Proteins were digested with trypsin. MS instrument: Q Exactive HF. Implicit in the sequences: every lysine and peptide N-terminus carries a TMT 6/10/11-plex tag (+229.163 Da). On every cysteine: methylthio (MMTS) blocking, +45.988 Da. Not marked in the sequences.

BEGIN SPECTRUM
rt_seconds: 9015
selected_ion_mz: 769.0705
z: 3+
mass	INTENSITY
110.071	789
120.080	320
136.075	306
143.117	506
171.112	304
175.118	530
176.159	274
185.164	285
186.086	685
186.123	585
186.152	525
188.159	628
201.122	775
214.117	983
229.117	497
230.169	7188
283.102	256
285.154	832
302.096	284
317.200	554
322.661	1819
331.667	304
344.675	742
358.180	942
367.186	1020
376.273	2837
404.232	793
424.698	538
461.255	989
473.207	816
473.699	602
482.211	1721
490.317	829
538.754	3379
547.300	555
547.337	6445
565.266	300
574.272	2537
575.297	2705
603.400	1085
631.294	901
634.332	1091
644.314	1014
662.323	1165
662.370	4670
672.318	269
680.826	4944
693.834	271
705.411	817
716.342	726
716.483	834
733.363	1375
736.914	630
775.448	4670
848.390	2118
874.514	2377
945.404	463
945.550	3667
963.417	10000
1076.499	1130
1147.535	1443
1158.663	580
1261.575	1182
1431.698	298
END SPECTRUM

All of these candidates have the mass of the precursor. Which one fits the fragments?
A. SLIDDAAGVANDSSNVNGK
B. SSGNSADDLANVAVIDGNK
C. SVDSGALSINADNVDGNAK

Choice B (SSGNSADDLANVAVIDGNK).

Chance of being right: 99%
Peaks accounted for: internal-VA-28 = 143.117 | internal-VA = 171.112 | internal-AN = 186.086 | internal-NV-28 = 186.123 | internal-DL-28 = 201.122 | internal-NV = 214.117 | internal-DL = 229.117 | cleaved tag = 230.169 | internal-ANV = 285.154 | internal-ADD = 302.096 | b1 = 317.200 | y1 = 376.273 | b2 = 404.232 | b3 = 461.255 | y2 = 490.317 | a4 = 547.300 | y3 = 547.337 | b4 = 575.297 | a5 = 634.332 | b5-18 = 644.314 | b5 = 662.323 | b6-17 = 716.342 | b6 = 733.363 | y5 = 775.448 | b7 = 848.390 | y6 = 874.514 | b8-18 = 945.404 | y7 = 945.550 | b8 = 963.417 | b9 = 1076.499 | b10 = 1147.535 | y9 = 1158.663 | b11 = 1261.575